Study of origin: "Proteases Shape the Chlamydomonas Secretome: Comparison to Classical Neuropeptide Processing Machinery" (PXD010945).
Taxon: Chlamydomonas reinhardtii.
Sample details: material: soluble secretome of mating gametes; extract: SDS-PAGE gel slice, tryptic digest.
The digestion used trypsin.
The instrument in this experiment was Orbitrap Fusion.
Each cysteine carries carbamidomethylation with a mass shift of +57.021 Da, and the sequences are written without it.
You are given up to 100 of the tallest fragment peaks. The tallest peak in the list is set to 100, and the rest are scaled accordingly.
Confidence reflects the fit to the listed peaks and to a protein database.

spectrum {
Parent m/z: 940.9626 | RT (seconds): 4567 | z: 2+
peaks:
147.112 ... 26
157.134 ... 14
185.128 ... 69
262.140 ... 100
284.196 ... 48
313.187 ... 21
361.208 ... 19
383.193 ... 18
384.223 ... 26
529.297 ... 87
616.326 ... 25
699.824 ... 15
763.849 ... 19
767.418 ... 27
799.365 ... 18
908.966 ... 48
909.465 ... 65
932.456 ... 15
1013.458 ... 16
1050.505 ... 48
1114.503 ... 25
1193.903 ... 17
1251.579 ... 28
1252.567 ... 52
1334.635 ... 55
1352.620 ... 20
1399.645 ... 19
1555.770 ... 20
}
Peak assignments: 147.11 -> y1 +K | 262.14 -> y2 +D | 361.21 -> y3 +V | 529.30 -> y5 +PA | 616.33 -> y6 +S | 1013.46 -> y9 +SYM(ox) | 1114.50 -> y10 +T | 699.82 -> y12²⁺ +FH | 763.85 -> y14²⁺ +GA | 799.37 -> y15²⁺ +A | 185.13 -> b2 +LA | 284.20 -> b3 +V | 767.42 -> b8 | 1352.62 -> b13 | 1050.51 -> y10-CH4SO | 1334.64 -> y12-CH4SO | 157.13 -> a2 | 908.97 -> precursor-CH4SO²⁺ | 932.46 -> precursor-NH3²⁺ | 383.19 -> PAVD internal | 909.47 -> precursor-CH4SO²⁺ iso1
Rank 1: LAVAGAFHTSYM(ox)SPAVDK [near certain]
Modifications: oxidation on M12
Theoretical neutral mass: 1879.9138 Da
Precursor error: -1.7 ppm
Explained intensity: 81%
From protein: Malonyl-CoA:ACP transacylase (MAT) domain-containing protein (CHLRE_14g621650v5, A0A2K3CY26)
Order not fixed by the main ion series: L1-A2, G5-A6, F7-H8, S10-M12, P14-A15